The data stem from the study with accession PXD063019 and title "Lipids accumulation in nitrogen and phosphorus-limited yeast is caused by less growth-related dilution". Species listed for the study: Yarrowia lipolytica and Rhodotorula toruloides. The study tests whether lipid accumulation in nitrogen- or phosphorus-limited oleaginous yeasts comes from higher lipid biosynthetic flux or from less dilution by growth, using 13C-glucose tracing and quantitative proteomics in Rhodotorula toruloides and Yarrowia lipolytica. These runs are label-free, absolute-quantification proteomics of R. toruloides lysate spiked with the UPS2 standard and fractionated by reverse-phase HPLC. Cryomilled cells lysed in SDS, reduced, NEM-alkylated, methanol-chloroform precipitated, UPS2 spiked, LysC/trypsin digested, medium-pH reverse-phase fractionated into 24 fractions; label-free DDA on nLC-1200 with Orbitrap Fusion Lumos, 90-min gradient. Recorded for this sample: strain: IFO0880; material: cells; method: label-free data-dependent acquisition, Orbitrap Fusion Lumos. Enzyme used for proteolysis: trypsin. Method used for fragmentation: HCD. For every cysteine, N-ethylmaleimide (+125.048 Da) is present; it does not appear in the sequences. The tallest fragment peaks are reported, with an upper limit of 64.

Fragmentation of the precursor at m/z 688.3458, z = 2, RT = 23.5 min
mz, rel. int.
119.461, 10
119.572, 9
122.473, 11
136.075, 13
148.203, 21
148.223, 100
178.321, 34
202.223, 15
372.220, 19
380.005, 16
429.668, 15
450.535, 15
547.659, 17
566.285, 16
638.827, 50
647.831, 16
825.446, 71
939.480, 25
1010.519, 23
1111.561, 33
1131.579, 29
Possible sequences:
- YTTANPTGPTPQK, fairly confident
Mass error: -0.7 ppm; Explained intensity: 33%; Backbone bonds with an ion: 5 of 12; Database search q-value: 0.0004; Neutral mass: 1374.677 Da; Residues whose order the peaks leave open: Y1-T2, P6-T10, P11-K13
Explained peaks: Y immonium 136.075, y3 372.220, y8 825.446, y9 939.480, y10 1010.519, y11 1111.561